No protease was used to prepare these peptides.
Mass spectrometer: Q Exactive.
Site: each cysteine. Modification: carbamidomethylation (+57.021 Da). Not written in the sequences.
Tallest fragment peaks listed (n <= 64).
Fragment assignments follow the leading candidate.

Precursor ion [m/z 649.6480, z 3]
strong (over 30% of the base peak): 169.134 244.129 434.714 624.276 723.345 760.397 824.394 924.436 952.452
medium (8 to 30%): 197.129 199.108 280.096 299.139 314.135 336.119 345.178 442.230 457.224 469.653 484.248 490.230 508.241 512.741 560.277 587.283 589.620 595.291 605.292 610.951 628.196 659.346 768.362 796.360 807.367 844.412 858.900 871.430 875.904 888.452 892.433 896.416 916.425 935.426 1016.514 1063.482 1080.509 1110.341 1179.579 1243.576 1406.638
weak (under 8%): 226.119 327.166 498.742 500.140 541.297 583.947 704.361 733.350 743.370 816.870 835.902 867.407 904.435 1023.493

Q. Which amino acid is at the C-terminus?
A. Asparagine, i.e. N.

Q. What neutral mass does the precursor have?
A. The calculation (m/z − 1.00728) × 3 returns 1945.922 Da.

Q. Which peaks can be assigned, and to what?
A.
y2 280.096
y5 624.276
y6 723.345
y7 824.394
y8 952.452
y9 1023.493
y10 1080.509
y11 1243.576
y12 1406.638
y15++ 875.904
b2 197.129
b5 541.297
b6 704.361
y5-CH4SO 560.277
y6-CH4SO 659.346
y7-CH4SO 760.397
y7-NH3 807.367
y8-CH4SO 888.452
y8-NH3 935.426
y10-CH4SO 1016.514
y10-NH3 1063.482
y11-CH4SO 1179.579
y14-NH3++ 816.870
a2 169.134
PT internal 199.108
DK internal 244.129
PTD internal 314.135
TDK-H2O internal 327.166
TDK internal 345.178
PTDK internal 442.230
TDKY internal 508.241
PTDKY internal 605.292

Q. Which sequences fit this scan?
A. VPTDKYYGAQTVRSTM(+15.99)N 0.99

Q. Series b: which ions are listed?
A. b2, b5 and b6.